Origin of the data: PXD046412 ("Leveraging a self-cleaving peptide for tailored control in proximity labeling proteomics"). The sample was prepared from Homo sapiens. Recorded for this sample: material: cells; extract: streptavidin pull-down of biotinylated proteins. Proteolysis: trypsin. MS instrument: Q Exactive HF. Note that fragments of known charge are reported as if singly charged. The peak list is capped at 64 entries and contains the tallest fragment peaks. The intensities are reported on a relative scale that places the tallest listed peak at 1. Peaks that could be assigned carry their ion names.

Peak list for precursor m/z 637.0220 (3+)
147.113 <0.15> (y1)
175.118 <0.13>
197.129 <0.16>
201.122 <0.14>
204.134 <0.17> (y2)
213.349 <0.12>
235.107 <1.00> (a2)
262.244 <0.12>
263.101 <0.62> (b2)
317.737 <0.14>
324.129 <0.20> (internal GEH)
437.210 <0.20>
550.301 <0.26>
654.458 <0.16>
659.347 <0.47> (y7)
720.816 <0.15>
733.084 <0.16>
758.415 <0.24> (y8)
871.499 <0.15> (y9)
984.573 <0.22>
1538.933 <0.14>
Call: DFLLGEHLLLVGNQGVGK
Certainty: 90%
Other candidates: none found
Calculated monoisotopic mass: 1908.0469 Da
From protein: von Willebrand factor A domain-containing protein 8 (VWA8, A3KMH1)
Location: 770-787
Species: Homo sapiens
Measured neutral mass: 1908.044 Da
Order not shown by the fragments: D1-F2, L3-L9, G12-V16